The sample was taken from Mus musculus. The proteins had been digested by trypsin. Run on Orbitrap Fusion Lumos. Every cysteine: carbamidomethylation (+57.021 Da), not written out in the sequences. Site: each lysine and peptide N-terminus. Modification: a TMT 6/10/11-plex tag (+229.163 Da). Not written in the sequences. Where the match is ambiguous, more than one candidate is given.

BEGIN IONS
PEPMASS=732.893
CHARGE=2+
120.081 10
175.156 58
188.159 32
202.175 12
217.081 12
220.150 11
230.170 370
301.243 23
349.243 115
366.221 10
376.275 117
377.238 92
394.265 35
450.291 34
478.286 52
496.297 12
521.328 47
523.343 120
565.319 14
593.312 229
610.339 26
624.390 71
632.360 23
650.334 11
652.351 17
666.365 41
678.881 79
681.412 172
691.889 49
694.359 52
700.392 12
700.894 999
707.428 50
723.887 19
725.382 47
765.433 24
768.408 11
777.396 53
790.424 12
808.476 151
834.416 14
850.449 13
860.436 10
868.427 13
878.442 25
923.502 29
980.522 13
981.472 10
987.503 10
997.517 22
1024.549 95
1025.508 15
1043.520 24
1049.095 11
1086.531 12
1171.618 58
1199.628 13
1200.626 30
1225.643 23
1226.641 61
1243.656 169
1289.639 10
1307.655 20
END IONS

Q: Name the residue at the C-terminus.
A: Lysine [K].

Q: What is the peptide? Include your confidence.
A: FTDTM[+15.9949]TFK
How sure: 0.99
Other candidates: none in contention

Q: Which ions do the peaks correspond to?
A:
* 376.275 = y1
* 523.343 = y2
* 624.390 = y3
* 987.503 = y6
* 377.238 = b1
* 478.286 = b2
* 593.312 = b3
* 694.359 = b4
* 707.428 = y4-CH4SO
* 808.476 = y5-CH4SO
* 923.502 = y6-CH4SO
* 1024.549 = y7-CH4SO
* 777.396 = b5-CH4SO
* 878.442 = b6-CH4SO
* 1025.508 = b7-CH4SO
* 349.243 = a1
* 450.291 = a2
* 565.319 = a3
* 666.365 = a4
* 700.894 = precursor-CH4SO++
* 723.887 = precursor-H2O++
* 120.081 = immonium F
* 230.170 = tag ion

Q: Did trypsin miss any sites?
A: The peptide contains none.